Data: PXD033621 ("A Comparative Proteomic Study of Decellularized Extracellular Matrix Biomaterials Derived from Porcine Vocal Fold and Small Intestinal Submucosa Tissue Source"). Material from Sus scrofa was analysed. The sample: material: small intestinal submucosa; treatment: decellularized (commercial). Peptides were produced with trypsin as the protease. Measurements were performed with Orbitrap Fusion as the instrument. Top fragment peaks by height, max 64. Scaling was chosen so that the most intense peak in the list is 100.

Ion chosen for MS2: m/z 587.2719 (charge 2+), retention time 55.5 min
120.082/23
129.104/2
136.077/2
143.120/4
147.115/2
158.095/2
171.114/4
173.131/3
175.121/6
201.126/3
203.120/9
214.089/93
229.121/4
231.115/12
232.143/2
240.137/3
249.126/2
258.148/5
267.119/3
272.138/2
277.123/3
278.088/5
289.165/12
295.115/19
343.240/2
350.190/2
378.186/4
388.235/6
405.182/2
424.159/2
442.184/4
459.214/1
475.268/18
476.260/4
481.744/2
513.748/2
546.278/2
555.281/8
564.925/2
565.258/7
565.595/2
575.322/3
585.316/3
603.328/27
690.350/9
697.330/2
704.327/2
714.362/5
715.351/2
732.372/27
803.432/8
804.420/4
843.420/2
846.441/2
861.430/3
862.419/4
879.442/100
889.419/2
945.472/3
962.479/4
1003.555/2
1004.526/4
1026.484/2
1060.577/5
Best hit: FM[+15.9949]FEQSVGGR [high, 99%]
Modifications: oxidation on M2 | Molecular formula: C51H76N14O16S | Precursor error: +0.7 ppm | Explained intensity: 60% | Bonds covered: 9 of 9 | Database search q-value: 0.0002 | Precursor neutral mass: 1172.529 Da | Order not fixed by the main ion series: none
Peak annotations:
  120.082 imm F
  158.095 y1-NH3
  175.121 y1
  231.115 b2-CH4SO
  232.143 y2
  249.126 int(FE-CO)
  267.119 a2
  272.138 y3-NH3
  277.123 int(FE)
  289.165 y3
  295.115 b2
  378.186 b3-CH4SO
  388.235 y4
  405.182 int(FEQ)
  424.159 int(M[+15.9949]FE)
  442.184 b3
  475.268 y5
  481.744 y9-CH4SO 2+
  513.748 y9 2+
  555.281 prec-CH4SO 2+
  585.316 y6-H2O
  603.328 y6
  714.362 y7-H2O
  715.351 y7-NH3
  732.372 y7
  861.430 y8-H2O
  862.419 y8-NH3
  879.442 y8
  962.479 y9-CH4SO
  1026.484 y9